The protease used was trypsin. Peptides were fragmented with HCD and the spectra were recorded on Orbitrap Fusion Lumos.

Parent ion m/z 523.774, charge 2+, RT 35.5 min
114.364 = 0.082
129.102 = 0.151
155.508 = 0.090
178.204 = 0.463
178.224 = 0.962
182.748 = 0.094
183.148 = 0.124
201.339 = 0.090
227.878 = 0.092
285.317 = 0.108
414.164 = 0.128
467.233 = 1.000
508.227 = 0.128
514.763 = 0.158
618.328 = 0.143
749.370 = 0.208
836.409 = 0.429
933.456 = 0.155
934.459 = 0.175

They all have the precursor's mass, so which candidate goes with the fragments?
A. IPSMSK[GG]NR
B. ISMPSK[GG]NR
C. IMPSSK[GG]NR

Final answer: A, IPSMSK[GG]NR.

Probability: 99%
Matched peaks: 467.23 y7(2+); 836.41 y6; 749.37 y5; 934.46 y7 iso1; 514.76 parent-18(2+); 933.46 y7; 618.33 y4; 183.15 a2